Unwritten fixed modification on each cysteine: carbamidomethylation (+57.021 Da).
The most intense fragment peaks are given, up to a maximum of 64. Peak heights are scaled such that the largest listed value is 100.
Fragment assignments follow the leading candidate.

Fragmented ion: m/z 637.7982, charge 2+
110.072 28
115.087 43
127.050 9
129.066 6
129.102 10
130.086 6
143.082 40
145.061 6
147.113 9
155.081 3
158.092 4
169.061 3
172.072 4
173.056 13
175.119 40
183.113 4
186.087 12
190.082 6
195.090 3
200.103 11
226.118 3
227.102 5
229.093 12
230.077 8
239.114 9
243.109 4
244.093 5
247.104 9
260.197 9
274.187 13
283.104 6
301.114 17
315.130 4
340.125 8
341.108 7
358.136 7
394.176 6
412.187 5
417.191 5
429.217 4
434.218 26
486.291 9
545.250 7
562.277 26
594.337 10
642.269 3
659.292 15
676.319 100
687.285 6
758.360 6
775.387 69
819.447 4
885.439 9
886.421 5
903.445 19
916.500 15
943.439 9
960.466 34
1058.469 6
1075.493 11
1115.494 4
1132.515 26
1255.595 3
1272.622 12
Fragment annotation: 175.12 (y1 +R), 274.19 (y2 +V), 434.22 (y3 +C), 562.28 (y4 +Q), 676.32 (y5 +N), 775.39 (y6 +V), 903.45 (y7 +Q), 960.47 (y8 +G), 1075.49 (y9 +N(+0.98)), 1132.52 (y10 +G), 143.08 (b2 +AA), 200.10 (b3 +G), 315.13 (b4 +N(+0.98)), 158.09 (y1-17), 417.19 (y3-17), 545.25 (y4-17), 659.29 (y5-17), 758.36 (y6-17), 886.42 (y7-17), 943.44 (y8-17), 1058.47 (y9-17), 1115.49 (y10-17), 115.09 (a2), 129.07 (internal AG), 145.06 (internal GN(+0.98)-28), 173.06 (internal GN(+0.98)), 186.09 (internal GQ), 230.08 (internal GN(+0.98)G), 243.11 (internal NQ), 244.09 (internal AGN(+0.98)), 301.11 (internal N(+0.98)GQ), 358.14 (internal GN(+0.98)GQ)
Sequence: AAGN(+0.98)GQVNQCVR
Certainty: confident, 99%
Modifications: deamidation on N4; Mass error: -1.2 ppm; Bonds covered: 10 of 11; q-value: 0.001; From protein: CDGSH iron-sulfur domain-containing protein 2 homologue (LOC118268411, A0A2H1VQV6); Taxon: Spodoptera frugiperda; Residues whose order the peaks leave open: none

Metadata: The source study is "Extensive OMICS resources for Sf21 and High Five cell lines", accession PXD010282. The study covers Spodoptera frugiperda and Trichoplusia ni. Experimental condition: strain: Sf21; material: cells; extract: tryptic peptides, high pH reversed-phase prefractionated; method: MaxQuant Andromeda peak list, HCD FTMS. Peptides were produced with trypsin as the protease. Processing: isotope clusters collapsed and converted to charge 1; other peaks left as measured.